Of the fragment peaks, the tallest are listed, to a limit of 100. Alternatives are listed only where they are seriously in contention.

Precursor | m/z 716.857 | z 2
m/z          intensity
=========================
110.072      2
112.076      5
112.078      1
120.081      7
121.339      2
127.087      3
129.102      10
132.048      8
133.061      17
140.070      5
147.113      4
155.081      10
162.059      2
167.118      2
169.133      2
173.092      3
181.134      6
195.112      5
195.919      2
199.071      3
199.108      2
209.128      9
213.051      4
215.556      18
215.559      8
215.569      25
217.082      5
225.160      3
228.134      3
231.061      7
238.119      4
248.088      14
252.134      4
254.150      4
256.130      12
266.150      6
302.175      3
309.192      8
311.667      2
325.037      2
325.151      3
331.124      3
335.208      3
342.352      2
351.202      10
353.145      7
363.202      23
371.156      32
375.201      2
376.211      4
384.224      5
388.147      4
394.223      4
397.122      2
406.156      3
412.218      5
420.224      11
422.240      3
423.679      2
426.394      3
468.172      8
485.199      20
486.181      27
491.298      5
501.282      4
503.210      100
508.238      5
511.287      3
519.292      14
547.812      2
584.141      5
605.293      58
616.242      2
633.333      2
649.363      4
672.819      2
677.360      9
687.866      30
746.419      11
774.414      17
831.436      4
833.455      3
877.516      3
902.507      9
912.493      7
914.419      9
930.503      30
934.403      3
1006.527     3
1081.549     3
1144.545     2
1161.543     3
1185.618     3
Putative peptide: VGPPPAPSGGLPGTDN [good]
Modifications: none
Formula: C62H97N17O22
Theoretical neutral mass: 1431.6994 Da
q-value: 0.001
Specificity: one end was not made by the enzyme
Order taken from the database: V1-P3, P5-A6, P7-L11, G13-T14
Ion assignments:
mz,ion
129.102,a2
133.061,y1
228.134,GGL internal
231.061,y2-NH3
238.119,APS-H2O internal
248.088,y2
252.134,GPP internal
254.150,b3
256.130,APS internal
266.150,PPA internal
331.124,y3-H2O
351.202,b4
363.202,PPPA internal
371.156,PGTD internal
388.147,y4-H2O
406.156,y4
412.218,PSGGL internal
485.199,y5-H2O
486.181,y5-NH3
491.298,a6
501.282,b6-H2O
503.210,y5
519.292,b6
902.507,a11
912.493,b11-H2O
914.419,y10
930.503,b11
1161.543,y13-H2O
1185.618,b14

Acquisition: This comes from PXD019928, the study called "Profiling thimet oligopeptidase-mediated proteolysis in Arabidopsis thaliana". Taxonomy: Arabidopsis thaliana. Label-free peptidomics compares the endogenous leaf peptidome of wild-type Arabidopsis (Col-0) with a top1top2 thimet oligopeptidase double knockout to find putative TOP substrates in vivo. Three biological replicates per genotype were grown for 6 weeks and leaves harvested. Digestion: trypsin. Spectra were acquired on Q Exactive HF-X.